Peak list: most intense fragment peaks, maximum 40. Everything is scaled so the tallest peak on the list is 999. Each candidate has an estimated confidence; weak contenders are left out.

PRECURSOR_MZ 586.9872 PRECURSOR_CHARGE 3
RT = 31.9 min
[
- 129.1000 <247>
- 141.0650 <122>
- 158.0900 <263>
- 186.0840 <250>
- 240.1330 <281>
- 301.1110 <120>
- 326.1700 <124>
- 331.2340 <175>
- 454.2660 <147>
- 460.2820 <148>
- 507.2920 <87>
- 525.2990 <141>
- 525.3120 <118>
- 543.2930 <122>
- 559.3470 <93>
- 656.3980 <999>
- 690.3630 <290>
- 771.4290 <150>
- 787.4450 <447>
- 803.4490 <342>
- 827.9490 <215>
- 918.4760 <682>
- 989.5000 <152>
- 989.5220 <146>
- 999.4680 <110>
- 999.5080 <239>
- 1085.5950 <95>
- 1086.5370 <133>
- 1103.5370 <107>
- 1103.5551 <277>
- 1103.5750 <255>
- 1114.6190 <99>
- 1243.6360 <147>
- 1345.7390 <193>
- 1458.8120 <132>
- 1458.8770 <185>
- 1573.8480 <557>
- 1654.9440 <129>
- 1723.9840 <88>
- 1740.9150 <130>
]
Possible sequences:
#1 NADLFRGTLDPVEKAL 0.99
Mods: none
Chemical formula: C78H127N21O25
Calculated monoisotopic mass: 1757.9312 Da
Share of listed intensity explained: 51%
Bonds covered: 8 of 15
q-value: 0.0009
Taxon: Homo sapiens
Observed mass: 1757.940 Da
Order taken from the database: N1-A2, F5-L9, K14-L16
Identified fragments: 158.0900 (a2); 186.0840 (b2); 301.1110 (b3); 326.1700 (LDP internal); 331.2340 (y3); 454.2660 (PVEK internal); 460.2820 (y4); 525.2990 (y14+++); 543.2930 (b10-H2O++); 559.3470 (y5); 656.3980 (y6); 771.4290 (y7); 787.4450 (y14++); 1086.5370 (b10-NH3); 1103.5551 (b10); 1345.7390 (y12); 1458.8120 (y13); 1573.8480 (y14)

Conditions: The sample was prepared from Homo sapiens. Recorded for this sample: run type: fraction series; strain: IHW09063; material: HLA-homozygous B lymphoblastoid cells; medium: RPMI with 15% fetal bovine serum and sodium pyruvate; extract: HLA-DQ-bound peptides (SPVL3 antibody affinity eluate); fraction: RP-HPLC fraction 23. The samples were not digested with a protease. Measured on TripleTOF 5600.